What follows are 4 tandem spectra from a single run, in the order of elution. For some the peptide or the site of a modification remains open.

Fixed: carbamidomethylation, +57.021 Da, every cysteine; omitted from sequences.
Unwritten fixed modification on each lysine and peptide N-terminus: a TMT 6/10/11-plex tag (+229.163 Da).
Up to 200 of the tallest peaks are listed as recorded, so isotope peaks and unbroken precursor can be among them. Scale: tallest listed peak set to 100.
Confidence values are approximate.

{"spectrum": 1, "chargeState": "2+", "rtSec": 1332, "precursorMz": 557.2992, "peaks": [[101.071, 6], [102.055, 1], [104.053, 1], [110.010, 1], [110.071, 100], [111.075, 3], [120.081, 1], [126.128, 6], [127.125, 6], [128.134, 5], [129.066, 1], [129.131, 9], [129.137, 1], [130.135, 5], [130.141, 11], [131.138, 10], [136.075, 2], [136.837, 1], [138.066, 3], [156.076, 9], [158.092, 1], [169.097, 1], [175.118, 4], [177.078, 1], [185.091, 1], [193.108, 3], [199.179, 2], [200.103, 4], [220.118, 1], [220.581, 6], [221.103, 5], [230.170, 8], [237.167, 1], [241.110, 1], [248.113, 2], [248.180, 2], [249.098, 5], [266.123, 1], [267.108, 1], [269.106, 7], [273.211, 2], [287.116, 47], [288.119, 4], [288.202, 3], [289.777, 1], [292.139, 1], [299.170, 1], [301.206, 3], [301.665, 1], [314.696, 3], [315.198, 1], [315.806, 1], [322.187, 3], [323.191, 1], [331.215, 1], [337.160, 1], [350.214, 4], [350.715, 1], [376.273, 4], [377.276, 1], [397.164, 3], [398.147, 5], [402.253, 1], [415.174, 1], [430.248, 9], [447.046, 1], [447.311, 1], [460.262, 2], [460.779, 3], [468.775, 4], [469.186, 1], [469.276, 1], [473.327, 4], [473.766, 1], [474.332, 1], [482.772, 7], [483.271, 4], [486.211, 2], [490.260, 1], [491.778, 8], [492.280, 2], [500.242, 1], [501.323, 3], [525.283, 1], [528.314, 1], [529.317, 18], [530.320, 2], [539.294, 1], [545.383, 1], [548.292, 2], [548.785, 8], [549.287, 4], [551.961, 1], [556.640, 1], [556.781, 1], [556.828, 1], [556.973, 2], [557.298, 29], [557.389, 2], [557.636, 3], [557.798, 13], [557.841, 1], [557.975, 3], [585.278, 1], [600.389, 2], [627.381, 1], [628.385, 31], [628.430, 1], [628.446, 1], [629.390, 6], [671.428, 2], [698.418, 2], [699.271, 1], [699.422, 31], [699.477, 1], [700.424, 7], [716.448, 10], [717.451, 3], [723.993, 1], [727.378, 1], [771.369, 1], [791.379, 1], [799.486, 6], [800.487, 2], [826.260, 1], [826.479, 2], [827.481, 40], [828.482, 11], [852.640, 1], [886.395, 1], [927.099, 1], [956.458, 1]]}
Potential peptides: unassigned

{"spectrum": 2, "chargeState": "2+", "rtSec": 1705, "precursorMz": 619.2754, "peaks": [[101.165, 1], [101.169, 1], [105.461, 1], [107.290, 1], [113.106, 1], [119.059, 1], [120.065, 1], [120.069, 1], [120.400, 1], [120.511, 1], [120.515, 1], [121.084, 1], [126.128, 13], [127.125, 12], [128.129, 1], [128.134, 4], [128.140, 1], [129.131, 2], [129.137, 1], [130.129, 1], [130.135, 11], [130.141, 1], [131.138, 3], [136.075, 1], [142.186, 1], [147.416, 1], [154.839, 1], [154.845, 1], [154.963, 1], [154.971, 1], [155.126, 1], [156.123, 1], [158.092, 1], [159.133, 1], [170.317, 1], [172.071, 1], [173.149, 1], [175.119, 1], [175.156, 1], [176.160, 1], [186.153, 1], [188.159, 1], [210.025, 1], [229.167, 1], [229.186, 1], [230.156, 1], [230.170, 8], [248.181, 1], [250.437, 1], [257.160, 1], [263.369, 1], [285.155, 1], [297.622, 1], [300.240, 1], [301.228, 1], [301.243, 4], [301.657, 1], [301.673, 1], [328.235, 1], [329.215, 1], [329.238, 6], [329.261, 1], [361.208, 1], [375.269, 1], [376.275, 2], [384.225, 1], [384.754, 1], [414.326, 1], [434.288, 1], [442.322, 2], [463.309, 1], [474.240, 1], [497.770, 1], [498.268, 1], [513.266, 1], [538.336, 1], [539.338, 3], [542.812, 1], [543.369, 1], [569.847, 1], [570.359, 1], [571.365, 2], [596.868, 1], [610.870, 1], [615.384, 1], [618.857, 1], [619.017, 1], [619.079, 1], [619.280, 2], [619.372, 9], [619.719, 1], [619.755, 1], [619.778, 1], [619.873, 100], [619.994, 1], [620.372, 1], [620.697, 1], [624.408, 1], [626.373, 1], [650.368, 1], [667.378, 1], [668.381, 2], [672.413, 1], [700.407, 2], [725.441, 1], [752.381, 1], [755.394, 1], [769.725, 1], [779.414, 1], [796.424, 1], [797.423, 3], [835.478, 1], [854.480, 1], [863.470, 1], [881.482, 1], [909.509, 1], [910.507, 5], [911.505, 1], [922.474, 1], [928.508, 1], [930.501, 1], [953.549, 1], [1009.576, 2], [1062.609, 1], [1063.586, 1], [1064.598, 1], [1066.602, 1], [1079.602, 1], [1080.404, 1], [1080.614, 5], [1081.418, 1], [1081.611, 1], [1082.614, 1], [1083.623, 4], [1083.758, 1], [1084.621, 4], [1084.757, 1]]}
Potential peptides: not identified

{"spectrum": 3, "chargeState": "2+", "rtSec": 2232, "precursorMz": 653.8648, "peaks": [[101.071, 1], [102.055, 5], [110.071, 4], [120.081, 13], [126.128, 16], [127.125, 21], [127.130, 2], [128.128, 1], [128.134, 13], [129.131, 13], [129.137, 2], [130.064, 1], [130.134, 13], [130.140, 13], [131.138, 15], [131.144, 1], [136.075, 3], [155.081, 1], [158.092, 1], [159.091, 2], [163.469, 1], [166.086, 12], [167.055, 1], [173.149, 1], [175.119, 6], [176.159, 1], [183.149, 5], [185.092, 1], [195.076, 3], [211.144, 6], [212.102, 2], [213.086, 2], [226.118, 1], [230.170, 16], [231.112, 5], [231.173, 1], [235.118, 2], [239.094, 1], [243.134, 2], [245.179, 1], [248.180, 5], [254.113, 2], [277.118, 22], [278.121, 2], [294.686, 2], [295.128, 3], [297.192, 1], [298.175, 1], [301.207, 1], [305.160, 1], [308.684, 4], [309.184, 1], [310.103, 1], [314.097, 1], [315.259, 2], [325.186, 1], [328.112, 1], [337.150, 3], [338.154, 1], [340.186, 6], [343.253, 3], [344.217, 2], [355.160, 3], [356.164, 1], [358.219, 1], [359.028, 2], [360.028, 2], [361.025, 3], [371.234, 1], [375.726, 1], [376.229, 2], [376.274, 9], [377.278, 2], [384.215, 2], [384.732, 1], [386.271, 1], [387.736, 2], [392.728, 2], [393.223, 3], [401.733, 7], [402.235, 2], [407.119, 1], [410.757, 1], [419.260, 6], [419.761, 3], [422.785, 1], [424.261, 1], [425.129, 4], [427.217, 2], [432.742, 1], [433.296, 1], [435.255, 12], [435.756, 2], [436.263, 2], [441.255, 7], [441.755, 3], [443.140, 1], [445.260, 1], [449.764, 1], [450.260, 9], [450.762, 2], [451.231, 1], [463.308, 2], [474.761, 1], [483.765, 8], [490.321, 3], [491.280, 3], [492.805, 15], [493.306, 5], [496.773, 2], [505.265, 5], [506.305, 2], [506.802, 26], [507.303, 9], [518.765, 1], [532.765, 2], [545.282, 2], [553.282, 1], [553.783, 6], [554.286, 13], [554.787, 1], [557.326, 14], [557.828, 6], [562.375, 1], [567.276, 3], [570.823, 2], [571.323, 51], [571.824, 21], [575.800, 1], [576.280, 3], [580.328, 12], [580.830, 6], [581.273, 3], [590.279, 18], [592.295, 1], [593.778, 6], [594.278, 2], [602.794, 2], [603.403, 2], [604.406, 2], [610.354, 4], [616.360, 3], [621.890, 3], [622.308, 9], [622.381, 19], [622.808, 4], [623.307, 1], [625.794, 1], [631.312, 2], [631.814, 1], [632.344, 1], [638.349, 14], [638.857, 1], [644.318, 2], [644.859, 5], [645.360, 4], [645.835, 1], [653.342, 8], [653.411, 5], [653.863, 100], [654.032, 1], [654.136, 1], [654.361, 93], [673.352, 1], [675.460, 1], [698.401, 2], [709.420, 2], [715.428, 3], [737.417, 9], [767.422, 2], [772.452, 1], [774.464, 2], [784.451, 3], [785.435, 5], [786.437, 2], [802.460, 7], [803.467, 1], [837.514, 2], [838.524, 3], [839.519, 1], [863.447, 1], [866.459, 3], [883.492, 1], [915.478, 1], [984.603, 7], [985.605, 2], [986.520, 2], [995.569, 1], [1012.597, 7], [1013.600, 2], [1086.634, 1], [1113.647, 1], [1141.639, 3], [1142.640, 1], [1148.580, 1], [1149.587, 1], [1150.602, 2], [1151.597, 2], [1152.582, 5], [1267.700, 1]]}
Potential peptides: unassigned

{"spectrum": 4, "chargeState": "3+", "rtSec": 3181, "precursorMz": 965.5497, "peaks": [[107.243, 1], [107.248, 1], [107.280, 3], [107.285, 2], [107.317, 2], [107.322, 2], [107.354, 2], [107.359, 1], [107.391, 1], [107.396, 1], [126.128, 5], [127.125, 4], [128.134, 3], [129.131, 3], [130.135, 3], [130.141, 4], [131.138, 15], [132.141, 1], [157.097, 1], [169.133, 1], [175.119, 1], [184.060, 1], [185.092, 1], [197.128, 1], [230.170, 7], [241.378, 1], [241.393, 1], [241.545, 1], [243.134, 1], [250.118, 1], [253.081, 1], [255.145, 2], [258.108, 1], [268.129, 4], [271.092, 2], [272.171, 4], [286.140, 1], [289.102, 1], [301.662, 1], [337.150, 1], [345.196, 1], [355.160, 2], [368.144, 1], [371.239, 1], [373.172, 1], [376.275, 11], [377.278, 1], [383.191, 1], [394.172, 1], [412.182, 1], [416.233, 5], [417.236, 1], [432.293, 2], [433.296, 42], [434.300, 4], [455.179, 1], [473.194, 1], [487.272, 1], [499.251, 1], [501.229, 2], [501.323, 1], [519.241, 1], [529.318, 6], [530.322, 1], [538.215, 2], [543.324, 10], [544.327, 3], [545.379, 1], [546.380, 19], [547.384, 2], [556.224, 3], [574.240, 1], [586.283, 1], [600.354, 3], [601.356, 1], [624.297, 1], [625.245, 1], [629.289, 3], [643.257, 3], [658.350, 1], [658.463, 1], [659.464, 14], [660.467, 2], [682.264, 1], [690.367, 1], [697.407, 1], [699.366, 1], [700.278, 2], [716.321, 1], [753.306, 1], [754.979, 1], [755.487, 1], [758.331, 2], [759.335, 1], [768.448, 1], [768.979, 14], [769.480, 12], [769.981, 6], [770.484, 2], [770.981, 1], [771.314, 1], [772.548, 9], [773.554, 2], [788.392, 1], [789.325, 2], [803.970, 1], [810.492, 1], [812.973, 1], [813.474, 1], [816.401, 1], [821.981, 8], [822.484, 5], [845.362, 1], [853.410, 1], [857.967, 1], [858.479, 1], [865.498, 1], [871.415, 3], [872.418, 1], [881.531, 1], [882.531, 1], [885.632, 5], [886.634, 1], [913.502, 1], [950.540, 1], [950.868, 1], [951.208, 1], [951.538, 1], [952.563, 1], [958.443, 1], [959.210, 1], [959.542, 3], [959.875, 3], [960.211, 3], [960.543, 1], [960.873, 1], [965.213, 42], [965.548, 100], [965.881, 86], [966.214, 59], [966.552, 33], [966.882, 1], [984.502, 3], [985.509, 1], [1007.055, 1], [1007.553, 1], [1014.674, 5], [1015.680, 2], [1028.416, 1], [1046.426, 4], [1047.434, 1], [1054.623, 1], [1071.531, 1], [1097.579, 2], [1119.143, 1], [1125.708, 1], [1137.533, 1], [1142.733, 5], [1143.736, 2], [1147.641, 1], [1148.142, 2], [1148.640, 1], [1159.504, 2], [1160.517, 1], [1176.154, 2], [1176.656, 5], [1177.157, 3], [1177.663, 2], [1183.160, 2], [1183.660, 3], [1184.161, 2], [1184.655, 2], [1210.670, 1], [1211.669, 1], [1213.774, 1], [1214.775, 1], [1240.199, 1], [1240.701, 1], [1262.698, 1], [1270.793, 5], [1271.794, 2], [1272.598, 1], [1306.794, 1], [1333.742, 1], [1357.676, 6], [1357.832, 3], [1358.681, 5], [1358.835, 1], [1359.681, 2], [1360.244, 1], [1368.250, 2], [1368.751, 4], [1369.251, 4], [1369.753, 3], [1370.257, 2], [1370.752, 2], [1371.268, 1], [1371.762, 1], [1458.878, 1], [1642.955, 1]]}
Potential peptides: unidentified

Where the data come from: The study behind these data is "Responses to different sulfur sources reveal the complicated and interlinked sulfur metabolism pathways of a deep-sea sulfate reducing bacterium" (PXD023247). organism=Oceanidesulfovibrio marinus. Cells lysed by sonication in 8 M urea; reduced, alkylated, trypsin digested; TMT labelled, pooled; high-pH reverse-phase fractionation; nanoLC-MS/MS on Q Exactive Plus, NSI positive mode, data-dependent acquisition. Recorded for this sample: run type: fraction series; strain: CS1; material: cells. The enzyme used for digestion was trypsin. Recorded with HCD fragmentation (instrument: Q Exactive Plus).